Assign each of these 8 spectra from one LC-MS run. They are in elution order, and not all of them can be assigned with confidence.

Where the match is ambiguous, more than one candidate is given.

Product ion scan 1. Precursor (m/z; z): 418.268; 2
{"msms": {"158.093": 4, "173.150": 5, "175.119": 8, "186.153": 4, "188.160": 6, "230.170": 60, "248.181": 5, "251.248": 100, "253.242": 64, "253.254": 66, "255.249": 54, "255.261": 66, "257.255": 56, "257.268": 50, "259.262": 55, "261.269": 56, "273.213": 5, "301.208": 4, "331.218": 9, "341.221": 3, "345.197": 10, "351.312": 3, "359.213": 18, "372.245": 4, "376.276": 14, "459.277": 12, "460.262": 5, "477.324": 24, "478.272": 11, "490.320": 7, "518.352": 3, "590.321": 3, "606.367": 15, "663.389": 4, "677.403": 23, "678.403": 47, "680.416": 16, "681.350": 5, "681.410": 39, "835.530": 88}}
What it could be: no peptide assigned

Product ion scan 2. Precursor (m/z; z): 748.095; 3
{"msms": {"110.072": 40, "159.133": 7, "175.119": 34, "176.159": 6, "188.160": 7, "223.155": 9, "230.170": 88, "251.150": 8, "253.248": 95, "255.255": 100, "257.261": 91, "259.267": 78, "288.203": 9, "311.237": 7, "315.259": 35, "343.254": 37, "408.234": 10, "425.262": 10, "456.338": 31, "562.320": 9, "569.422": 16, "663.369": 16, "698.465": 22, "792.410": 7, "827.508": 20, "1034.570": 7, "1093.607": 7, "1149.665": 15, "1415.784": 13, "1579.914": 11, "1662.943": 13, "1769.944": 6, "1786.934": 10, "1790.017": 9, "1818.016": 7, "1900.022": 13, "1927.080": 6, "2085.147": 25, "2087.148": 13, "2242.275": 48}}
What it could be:
1. (tmt)-LLYPHFRDTININGLAR: very weak, 30%
2. (tmt)-IWNALHM(ox)NGDSK(tmt)LIR: very weak, 10%
Different peptides fit this precursor.
Annotated peaks (top candidate):
- immonium H, 110.072
- y(1), 175.119
- whole tag, 230.170
- a(1), 315.259
- b(1), 343.254
- b(2), 456.338
- y(15), 1786.934
- y(16), 1900.022
- precursor, 2242.275

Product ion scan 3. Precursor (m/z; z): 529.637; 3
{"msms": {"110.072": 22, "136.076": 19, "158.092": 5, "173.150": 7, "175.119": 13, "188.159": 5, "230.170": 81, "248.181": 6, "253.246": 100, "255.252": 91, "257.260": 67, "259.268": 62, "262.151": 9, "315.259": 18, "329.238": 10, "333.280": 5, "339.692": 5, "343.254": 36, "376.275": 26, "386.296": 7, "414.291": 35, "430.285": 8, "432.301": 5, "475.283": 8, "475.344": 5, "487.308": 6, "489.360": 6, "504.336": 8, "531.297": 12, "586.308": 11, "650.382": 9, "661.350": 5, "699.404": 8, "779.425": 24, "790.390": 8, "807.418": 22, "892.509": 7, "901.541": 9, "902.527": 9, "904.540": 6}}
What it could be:
1. (tmt)-RYEELYQK(tmt): moderate, 80%
Annotated peaks:
- immonium Y, 136.076
- whole tag, 230.170
- b(3)²⁺, 339.692
- y(1), 376.275
- y(2)-NH3, 487.308
- y(2), 504.336
- a(3), 650.382
- b(3)-NH3, 661.350
- a(4), 779.425
- b(4)-NH3, 790.390
- b(4), 807.418
- y(5)-NH3, 892.509

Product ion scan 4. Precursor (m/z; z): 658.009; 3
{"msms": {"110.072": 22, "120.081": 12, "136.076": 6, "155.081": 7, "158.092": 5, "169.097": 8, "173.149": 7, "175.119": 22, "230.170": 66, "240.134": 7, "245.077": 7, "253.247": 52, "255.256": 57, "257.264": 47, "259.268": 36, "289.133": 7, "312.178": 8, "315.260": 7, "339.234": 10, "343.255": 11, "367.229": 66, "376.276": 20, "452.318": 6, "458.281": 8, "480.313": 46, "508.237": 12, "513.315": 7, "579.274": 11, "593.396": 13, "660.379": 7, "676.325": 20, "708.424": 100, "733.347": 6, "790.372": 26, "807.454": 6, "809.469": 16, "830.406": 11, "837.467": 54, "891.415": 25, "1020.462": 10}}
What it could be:
1. (tmt)-VQEEDPTHFFPALGR: moderate, 70%
Annotated peaks:
- immonium H, 110.072
- immonium F, 120.081
- y(1)-NH3, 158.092
- y(1), 175.119
- whole tag, 230.170
- y(5), 513.315
- y(6), 660.379
- y(7), 807.454
- b(5), 830.406
Another precursor seems to contribute: (tmt)-HILDEIETGGPAAMMR [z=3] - b(2) 480.313, y(4) 508.237, y(5) 579.274, b(3) 593.396, y(6) 676.325, b(4) 708.424, y(7) 733.347, y(8) 790.372, b(5) 837.467, y(9) 891.415, y(10) 1020.462

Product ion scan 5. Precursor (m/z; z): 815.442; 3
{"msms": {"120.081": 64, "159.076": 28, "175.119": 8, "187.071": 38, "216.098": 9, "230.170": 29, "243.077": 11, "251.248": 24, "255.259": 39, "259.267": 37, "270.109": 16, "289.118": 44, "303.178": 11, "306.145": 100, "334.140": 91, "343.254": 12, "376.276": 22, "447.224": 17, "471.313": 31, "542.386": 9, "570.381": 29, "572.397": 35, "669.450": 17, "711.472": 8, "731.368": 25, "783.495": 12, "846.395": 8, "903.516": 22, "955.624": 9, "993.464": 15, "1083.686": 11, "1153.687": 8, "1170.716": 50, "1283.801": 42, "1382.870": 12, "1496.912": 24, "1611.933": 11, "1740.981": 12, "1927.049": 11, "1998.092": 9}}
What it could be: unidentified

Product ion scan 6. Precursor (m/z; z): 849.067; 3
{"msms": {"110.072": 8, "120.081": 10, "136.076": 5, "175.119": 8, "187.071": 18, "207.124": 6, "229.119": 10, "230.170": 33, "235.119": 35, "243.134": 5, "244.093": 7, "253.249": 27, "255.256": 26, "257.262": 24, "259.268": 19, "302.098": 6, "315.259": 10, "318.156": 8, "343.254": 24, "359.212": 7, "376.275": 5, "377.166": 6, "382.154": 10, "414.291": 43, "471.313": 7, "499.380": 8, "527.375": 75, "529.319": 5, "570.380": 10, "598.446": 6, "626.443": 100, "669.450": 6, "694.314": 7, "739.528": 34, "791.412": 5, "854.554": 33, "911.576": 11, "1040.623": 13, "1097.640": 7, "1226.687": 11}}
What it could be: unidentified

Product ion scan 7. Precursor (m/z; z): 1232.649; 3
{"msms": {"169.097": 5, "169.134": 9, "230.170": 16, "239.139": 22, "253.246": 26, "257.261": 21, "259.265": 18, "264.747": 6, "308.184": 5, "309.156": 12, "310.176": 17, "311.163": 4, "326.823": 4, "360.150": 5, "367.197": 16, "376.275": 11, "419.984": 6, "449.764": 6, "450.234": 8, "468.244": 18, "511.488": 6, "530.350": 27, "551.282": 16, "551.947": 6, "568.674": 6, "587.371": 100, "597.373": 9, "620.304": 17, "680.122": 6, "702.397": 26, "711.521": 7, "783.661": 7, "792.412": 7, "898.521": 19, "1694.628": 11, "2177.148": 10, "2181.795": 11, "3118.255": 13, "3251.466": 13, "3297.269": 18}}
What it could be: unknown

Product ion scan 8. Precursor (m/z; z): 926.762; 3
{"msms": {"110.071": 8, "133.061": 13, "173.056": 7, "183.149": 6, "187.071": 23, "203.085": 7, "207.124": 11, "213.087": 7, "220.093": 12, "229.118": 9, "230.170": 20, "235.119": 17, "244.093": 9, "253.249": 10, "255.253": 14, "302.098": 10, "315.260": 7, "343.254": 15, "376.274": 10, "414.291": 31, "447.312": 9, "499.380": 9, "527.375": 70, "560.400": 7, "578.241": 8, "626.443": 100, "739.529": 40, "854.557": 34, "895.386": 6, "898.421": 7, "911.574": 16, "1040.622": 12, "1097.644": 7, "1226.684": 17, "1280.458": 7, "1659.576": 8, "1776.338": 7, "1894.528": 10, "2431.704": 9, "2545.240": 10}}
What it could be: unassigned

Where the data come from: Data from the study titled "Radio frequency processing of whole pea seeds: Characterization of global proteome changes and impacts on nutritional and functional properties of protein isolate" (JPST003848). The sample material stems from Lathyrus oleraceus subsp. oleraceus. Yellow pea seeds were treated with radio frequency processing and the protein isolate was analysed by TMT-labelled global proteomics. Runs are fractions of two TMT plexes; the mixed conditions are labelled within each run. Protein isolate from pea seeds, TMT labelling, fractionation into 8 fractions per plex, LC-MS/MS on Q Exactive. Conditions of this sample: material: seed protein isolate. Proteolytic enzyme: trypsin. What were the spectra measured on? Q Exactive.